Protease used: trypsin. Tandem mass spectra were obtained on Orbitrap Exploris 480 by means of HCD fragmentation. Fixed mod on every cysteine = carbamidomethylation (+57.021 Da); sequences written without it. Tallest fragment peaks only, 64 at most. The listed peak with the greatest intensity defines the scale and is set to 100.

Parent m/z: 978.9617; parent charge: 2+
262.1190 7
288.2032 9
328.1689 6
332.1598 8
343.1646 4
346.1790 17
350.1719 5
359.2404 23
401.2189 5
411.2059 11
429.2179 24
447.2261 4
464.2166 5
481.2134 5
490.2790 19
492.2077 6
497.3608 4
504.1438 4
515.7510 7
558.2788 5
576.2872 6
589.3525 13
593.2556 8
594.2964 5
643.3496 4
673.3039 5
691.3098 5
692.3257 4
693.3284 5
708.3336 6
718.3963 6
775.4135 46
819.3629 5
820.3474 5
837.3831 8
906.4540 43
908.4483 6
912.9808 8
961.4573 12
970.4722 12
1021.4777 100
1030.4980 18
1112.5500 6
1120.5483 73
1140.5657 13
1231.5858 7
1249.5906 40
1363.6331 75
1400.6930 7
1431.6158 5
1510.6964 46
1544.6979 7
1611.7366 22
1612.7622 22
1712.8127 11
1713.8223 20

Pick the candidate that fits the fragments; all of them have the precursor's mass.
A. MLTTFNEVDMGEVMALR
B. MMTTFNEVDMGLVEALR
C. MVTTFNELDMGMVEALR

Best fit: A
Tally of matched b and y ions: 19 for A, 2 for B and 7 for C.

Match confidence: almost certain, 99%
Peak labels:
262.12  internal-FN
288.20  y_2
328.17  b_3-H2O
332.16  internal-TTF-H2O
346.18  b_3
350.17  internal-TTF
359.24  y_3
429.22  b_4-H2O
447.23  b_4
464.22  internal-TTFN
490.28  y_4
492.21  internal-TFNE
576.29  b_5-H2O
589.35  y_5
594.30  b_5
691.31  b_6-NH3
708.33  b_6
718.40  y_6
775.41  y_7
819.36  b_7-H2O
820.35  b_7-NH3
837.38  b_7
906.45  y_8
1021.48  y_9
1120.55  y_10
1231.59  y_11-H2O
1249.59  y_11
1363.63  y_12
1510.70  y_13
1611.74  y_14
1712.81  y_15
1713.82  y_15 M+1